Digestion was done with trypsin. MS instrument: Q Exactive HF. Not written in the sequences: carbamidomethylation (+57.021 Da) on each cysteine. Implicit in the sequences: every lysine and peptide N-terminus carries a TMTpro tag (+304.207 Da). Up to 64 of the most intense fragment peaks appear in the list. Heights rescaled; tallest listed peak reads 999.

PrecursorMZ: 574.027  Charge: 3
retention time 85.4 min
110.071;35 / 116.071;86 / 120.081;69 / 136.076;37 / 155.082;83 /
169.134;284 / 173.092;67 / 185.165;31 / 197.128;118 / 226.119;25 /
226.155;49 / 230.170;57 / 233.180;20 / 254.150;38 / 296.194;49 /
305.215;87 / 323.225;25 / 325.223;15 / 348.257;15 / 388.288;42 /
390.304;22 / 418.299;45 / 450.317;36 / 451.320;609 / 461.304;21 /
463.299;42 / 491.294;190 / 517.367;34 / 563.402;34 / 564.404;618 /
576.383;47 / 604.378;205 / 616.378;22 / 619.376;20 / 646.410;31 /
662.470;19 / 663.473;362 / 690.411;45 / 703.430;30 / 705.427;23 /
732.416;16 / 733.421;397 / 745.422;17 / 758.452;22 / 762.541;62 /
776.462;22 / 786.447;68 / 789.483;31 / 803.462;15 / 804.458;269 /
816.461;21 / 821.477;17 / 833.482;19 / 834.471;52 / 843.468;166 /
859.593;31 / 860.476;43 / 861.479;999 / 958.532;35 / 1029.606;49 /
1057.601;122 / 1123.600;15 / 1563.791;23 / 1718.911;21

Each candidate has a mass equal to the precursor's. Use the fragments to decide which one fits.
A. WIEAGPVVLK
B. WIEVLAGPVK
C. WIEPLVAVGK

Candidate A: WIEAGPVVLK. Number of matched b and y ions: 12 for A, 4 for B and 4 for C.

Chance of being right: 99%
Fragment annotation:
| m/z | ion |
|---|---|
| 861.479 | b5 |
| 564.404 | y2 |
| 451.320 | y1 |
| 733.421 | b3 |
| 663.473 | y3 |
| 169.134 | internal-PV-CO |
| 804.458 | b4 |
| 604.378 | b2 |
| 491.294 | b1 |
| 843.468 | b5-H2O |
| 1057.601 | b7 |
| 197.128 | internal-PV |
| 305.215 | intact tag |
| 155.082 | internal-GP |
| 786.447 | b4-H2O |
| 762.541 | y4 |
| 1029.606 | a7 |
| 576.383 | a2 |
| 463.299 | a1 |
| 254.150 | internal-GPV |
| 958.532 | b6 |
| 859.593 | y5 |
| 226.119 | internal-AGP |
| 705.427 | a3 |
| 776.462 | a4 |
| 833.482 | a5 |